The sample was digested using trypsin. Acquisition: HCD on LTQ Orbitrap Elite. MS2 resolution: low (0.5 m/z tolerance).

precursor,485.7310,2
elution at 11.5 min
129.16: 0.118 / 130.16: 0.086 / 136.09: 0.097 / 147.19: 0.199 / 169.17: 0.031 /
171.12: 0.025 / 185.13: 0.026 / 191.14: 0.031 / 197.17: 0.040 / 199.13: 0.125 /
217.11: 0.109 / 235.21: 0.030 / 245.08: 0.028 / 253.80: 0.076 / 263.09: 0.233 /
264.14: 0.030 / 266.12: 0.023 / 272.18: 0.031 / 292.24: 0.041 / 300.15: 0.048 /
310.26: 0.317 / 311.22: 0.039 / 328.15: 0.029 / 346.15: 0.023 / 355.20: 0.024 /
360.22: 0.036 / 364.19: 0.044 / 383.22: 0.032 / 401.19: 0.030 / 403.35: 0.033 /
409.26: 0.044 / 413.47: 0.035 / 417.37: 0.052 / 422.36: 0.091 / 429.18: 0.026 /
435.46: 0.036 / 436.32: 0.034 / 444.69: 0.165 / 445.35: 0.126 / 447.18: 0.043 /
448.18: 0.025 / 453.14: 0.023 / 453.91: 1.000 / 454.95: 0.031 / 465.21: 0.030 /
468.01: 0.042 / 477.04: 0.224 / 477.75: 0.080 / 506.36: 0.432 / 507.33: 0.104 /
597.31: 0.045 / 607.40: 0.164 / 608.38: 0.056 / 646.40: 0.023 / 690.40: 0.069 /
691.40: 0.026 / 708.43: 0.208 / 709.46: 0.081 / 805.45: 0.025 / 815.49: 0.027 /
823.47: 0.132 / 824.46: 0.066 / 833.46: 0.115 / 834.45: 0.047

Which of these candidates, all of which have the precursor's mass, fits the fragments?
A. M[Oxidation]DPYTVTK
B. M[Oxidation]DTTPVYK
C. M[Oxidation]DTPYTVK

Select B (M[Oxidation]DTTPVYK).

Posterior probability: 0.99
Fragment annotation: 147.19: y1; 310.26: y2; 409.26: y3; 506.36: y4; 607.40: y5; 708.43: y6; 823.47: y7; 263.09: b2; 364.19: b3; 465.21: b4; 129.16: y1-H2O; 292.24: y2-H2O; 690.40: y6-H2O; 805.45: y7-H2O; 245.08: b2-H2O; 346.15: b3-H2O; 447.18: b4-H2O; 235.21: a2; 477.04: precursor-H2O++; 136.09: imm. Y; 507.33: y4 13C; 608.38: y5 13C; 709.46: y6 13C